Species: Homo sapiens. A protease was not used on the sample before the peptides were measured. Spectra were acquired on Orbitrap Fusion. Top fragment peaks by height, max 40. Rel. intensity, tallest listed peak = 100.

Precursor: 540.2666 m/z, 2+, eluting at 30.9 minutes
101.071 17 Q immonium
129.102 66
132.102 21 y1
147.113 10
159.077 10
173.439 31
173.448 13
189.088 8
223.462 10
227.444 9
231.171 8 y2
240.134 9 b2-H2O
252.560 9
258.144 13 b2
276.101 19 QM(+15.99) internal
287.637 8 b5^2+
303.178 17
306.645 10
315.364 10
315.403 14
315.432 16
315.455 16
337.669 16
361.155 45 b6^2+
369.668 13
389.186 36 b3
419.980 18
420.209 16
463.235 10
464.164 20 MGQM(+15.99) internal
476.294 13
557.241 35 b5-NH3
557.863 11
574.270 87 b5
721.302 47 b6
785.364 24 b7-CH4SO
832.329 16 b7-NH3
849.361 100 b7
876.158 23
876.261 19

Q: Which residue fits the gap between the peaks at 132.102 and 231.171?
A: The gap is 99.069, which matches valine (V), residue mass 99.068.

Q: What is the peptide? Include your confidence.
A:
- KEMGQM(+15.99)QVL, probability 0.99

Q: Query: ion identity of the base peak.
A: The m/z 849.361 peak is b7, meaning the first 7 residues (KEMGQMQ), charge 1+.

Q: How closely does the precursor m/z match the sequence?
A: The theoretical value, m/z 540.2648, yields a relative error of +3.3 ppm.

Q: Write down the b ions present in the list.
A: b2, b3, b5, b6 and b7.